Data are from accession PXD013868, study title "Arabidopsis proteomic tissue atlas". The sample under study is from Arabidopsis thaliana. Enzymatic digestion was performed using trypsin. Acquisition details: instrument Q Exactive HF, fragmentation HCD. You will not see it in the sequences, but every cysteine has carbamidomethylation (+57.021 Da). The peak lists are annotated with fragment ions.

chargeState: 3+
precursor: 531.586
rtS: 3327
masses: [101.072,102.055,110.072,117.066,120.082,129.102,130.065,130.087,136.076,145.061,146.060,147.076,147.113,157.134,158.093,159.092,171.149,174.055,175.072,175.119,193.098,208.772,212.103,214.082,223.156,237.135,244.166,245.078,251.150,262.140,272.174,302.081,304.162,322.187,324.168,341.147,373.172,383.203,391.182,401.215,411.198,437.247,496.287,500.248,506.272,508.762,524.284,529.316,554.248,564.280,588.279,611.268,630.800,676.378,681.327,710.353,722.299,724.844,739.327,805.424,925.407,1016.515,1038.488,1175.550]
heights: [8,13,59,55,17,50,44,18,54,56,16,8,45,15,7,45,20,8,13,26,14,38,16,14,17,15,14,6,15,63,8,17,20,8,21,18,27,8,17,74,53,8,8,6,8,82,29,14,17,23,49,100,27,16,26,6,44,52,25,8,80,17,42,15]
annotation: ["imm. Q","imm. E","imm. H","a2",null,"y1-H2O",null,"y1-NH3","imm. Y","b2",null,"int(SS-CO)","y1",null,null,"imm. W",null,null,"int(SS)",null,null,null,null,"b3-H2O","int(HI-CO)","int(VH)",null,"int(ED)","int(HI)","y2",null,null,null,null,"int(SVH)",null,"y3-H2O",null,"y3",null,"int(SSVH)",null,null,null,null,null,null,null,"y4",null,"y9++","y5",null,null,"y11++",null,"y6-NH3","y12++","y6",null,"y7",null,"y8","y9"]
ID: GSSSVHIWQGYEDK 0.90
PTMs: none; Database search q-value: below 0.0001; Observed mass: 1591.736 Da; Stretches of unproven order: G1-S2, S4-V5